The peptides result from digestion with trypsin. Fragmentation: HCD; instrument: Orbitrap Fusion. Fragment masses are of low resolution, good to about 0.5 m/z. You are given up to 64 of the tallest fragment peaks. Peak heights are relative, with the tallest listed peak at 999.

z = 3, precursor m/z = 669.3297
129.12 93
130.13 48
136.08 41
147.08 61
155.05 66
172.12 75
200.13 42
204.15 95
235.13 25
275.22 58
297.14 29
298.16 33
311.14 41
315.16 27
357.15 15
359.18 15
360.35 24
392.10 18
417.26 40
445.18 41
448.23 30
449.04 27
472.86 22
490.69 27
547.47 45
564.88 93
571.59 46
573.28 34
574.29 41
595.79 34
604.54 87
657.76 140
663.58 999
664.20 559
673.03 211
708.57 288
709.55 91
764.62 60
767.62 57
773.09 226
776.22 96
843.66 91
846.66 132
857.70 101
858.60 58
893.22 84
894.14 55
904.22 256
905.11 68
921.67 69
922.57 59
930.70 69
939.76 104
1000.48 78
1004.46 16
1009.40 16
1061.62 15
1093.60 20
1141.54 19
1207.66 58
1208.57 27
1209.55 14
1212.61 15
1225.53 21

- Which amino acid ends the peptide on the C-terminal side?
  Lysine, symbol K.

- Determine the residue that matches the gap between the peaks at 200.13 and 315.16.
  Delta = 115.03; match: aspartate (D) (residue mass 115.03).

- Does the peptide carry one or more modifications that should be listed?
  Nope.

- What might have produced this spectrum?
  QADFEAHNILRESGYAGK (prob. 0.99)

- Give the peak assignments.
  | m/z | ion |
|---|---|
| 129.12 | y1-18 |
| 136.08 | immonium Y |
| 147.08 | y1 |
| 172.12 | a2 |
| 200.13 | b2 |
| 204.15 | y2 |
| 275.22 | y3 |
| 297.14 | b3-18 |
| 298.16 | b3-17 |
| 315.16 | b3 |
| 445.18 | b4-17 |
| 490.69 | y9^2 |
| 547.47 | y10^2 |
| 564.88 | y15^3 |
| 573.28 | b5-18 |
| 574.29 | b5-17 |
| 604.54 | y11^2 |
| 663.58 | p-18^3 |
| 673.03 | y12^2 |
| 708.57 | y13^2 |
| 773.09 | y14^2 |
| 776.22 | b14-18^2 or b14-17^2 |
| 846.66 | y15^2 |
| 857.70 | b15-18^2 |
| 893.22 | b16-18^2 |
| 904.22 | y16^2 |
| 939.76 | y17^2 |
| 1093.60 | y10 |
| 1207.66 | y11 |
| 1208.57 | y11 iso1 |

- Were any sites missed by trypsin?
  Cleavage did not occur after R11; the total is 1.

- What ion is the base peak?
  m/z 663.58 is assigned as p-18^3, that is, the whole peptide after loss of water.

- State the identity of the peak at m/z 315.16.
  For m/z 315.16, the assignment is b3: the first 3 residues (QAD), charge 1+.

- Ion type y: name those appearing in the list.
  y1, y2, y3, y9, y10, y11, y12, y13, y14, y15, y16 and y17.